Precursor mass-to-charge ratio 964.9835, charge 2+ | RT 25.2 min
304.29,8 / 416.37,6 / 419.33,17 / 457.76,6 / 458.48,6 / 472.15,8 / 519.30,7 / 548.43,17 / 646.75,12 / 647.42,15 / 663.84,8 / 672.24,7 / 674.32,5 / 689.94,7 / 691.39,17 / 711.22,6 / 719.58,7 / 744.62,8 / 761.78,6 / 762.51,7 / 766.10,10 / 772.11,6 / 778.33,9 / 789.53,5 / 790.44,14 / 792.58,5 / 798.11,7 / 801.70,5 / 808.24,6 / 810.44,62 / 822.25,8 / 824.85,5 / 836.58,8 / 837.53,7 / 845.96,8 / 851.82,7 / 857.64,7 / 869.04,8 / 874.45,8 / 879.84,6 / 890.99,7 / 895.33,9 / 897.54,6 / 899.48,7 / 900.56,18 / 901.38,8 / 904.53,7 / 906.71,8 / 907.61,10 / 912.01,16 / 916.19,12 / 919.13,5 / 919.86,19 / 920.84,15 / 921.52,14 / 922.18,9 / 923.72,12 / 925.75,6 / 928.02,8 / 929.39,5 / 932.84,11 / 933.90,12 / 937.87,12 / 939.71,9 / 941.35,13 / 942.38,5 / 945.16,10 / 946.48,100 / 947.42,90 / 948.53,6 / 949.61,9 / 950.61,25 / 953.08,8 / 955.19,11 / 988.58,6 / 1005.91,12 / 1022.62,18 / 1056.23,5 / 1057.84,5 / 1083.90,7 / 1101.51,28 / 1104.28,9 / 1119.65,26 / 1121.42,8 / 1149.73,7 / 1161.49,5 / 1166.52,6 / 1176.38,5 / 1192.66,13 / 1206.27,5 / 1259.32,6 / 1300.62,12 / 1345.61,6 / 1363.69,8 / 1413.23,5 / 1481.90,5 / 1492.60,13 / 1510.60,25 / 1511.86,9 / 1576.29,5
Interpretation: GSTTATFAAVVLYVEN(+0.98)ER (prob. 95%)
Modifications: deamidation on N16 | Error: -0.1 ppm | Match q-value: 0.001 | Measured neutral mass: 1927.952 Da | Order taken from the database: G1-A5, F7-A8, A9-V10, V11-L12, E17-R18
Annotated peaks:
m/z 304.29: y2
m/z 419.33: y3
m/z 548.43: y4
m/z 647.42: y5
m/z 810.44: y6
m/z 1022.62: y8
m/z 1192.66: y10
m/z 1511.86: y13
m/z 519.30: b6
m/z 907.61: b10
m/z 1119.65: b12
m/z 790.44: b9-H2O
m/z 988.58: b11-H2O

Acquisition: Sampled organism(s): Homo sapiens. Sample details: strain: HEK293T; material: Flag-immunopurified G6PD from cells; genotype: G6PD site-specific acetyl-lysine K89; extract: in-gel trypsin digest of G6PD band. Protease used: trypsin. Fragmentation was carried out by CID, with LTQ Orbitrap as the instrument. Fragment tolerance: 0.5 m/z.